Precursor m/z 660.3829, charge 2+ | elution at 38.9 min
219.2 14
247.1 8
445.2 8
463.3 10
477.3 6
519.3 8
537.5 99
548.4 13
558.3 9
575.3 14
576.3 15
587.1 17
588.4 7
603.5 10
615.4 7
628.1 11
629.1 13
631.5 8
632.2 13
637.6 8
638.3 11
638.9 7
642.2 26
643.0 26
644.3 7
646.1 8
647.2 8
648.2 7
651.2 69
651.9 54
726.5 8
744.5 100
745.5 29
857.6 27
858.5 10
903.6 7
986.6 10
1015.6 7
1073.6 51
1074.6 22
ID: FVSELPKTITGK
Reliability: 99%
Alternatives: nothing close
Modified residues: none
Elemental formula: C61H102N14O18
Calculated monoisotopic mass: 1318.7497 Da
Precursor mass error: +1.2 ppm
Intensity explained: 67%
Bonds covered: 7 of 11
Termini: one end was not made by the enzyme
Order not fixed by the main ion series: P6-K7, T8-I9, T10-K12
Peaks accounted for: 519.3 [y5], 744.5 [y7], 857.6 [y8], 986.6 [y9], 1073.6 [y10], 537.5 [y10²⁺], 587.1 [y11²⁺], 247.1 [b2], 463.3 [b4], 576.3 [b5], 1015.6 [b9], 726.5 [y7-H2O], 445.2 [b4-H2O], 558.3 [b5-H2O], 219.2 [a2], 548.4 [a5], 651.2 [p-H2O²⁺], 745.5 [y7+i], 858.5 [y8+i], 1074.6 [y10+i]

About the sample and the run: The sample: run type: standard; material: synthetic tryptic peptide pool. Data were collected with CID fragmentation on Orbitrap Fusion ETD. MS2 resolution: low (0.5 m/z tolerance). These are synthetic peptides, not a digest.